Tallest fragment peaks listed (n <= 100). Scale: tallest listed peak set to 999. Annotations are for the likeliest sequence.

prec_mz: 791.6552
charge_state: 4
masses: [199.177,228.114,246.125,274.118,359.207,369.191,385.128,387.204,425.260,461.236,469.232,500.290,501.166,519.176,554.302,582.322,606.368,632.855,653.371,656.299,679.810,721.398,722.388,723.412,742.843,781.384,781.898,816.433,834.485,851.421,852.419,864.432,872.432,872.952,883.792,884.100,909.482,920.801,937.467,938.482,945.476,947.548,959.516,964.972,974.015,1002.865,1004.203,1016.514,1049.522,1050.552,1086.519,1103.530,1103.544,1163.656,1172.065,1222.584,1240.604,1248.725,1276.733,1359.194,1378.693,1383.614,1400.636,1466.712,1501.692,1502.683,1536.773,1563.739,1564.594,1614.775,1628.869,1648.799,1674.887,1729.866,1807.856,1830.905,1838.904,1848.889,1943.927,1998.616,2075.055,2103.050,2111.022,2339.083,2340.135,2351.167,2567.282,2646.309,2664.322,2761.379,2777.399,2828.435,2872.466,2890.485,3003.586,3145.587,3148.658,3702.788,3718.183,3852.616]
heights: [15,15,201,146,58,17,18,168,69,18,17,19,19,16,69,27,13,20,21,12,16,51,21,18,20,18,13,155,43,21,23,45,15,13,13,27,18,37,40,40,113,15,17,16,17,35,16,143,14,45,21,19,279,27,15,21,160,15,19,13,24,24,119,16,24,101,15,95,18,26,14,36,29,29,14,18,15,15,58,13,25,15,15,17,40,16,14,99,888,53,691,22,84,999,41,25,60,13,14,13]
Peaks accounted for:
y3	425.260
y4	554.302
y5	653.371
y6	816.433
y7	945.476
y8	1016.514
y9	1103.544
y10	1240.604
y11	1400.636
y12	1501.692
y13	1614.775
y14^2	864.432
y16	1943.927
y18^2	1086.519
y20	2340.135
y22	2567.282
y23	2664.322
y24	2777.399
y25	2890.485
y26	3003.586
b2	274.118
b3	387.204
b4	500.290
y10-18	1222.584
y11-17	1383.614
y15-18	1838.904
y23-18	2646.309
y25-18	2872.466
b3-18	369.191
a2	246.125
a3	359.207
internal C[Carbamidomethyl]HS	385.128
internal PARPAL	606.368
Putative peptide: C[Carbamidomethyl]LILPARPALDSELLTC[Carbamidomethyl]HSAEYVEHLR [confident]
Modified residues: carbamidomethylation on C1 and carbamidomethylation on C17; Elemental formula: C138H223N39O42S2; Monoisotopic mass: 3162.5954 Da; Matched intensity: 75%; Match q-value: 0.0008; Source protein: Protein deacetylase HDAC6 (Hdac6, Q9Z2V5); Neutral mass: 3162.592 Da; Order not shown by the fragments: A6-R7, P8-A9, L10-D11, S12-E13, H25-R27

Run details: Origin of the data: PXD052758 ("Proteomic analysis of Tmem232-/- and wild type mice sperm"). Sample from Mus musculus. The sample: material: sperm from caudal epididymis; time: 8 weeks old; multiplexed genotypes: Tmem232 knockout and wild type. The proteins had been digested by trypsin. The data come from timsTOF Pro. Fragments with a clear isotope pattern were recalculated as singly charged ions.